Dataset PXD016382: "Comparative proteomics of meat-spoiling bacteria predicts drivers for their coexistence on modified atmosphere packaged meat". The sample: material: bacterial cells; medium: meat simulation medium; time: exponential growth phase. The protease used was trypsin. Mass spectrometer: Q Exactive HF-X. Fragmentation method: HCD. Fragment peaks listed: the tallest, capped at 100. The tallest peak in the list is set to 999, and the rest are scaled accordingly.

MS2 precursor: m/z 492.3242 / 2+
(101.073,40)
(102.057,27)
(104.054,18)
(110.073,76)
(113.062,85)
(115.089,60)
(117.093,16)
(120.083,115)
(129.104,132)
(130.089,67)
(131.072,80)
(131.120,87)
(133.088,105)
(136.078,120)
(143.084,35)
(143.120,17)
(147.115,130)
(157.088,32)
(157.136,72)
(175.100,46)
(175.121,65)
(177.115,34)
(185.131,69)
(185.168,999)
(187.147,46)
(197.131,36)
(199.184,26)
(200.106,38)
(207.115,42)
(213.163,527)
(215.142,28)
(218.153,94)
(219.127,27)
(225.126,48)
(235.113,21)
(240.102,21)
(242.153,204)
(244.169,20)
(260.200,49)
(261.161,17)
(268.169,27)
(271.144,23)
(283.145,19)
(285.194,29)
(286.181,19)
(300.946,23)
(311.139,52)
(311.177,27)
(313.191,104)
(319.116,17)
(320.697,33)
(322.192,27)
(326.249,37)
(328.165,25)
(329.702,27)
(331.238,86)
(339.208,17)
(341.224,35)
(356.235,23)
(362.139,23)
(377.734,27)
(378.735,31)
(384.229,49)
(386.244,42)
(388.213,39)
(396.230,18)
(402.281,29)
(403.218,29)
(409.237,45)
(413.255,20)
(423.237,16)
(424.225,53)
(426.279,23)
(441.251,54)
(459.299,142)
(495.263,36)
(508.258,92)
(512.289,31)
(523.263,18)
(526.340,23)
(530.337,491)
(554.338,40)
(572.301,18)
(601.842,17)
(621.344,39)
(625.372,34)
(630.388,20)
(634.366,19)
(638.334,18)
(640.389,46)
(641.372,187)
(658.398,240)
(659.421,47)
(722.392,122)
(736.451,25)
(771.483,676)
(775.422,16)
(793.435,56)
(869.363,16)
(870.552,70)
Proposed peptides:
- LVLQAGALAK (0.80)
- LVIQAGALAK (0.15)
Mass alone cannot separate the I and L versions.
Peaks accounted for for the leading candidate: {"y1+ +K": 147.115, "y2+ +A": 218.153, "y3+ +L": 331.238, "y4+ +A": 402.281, "y5+ +G": 459.299, "y6+ +A": 530.337, "y7+ +Q": 658.398, "y7++": 329.702, "y8+ +L": 771.483, "y8++": 386.244, "y9+ +V": 870.552, "b2+ +LV": 213.163, "b3+ +L": 326.249, "y1-H2O+": 129.104, "y1-NH3+": 130.089, "y7-NH3+": 641.372, "y8-NH3++": 377.734, "a2+": 185.168, "internal AL-CO": 157.136, "internal AL": 185.131, "internal QA": 200.106, "internal LQ": 242.153, "internal LQA": 313.191, "internal QAGA": 328.165, "internal VLQ": 341.224, "imm. Q": 101.073}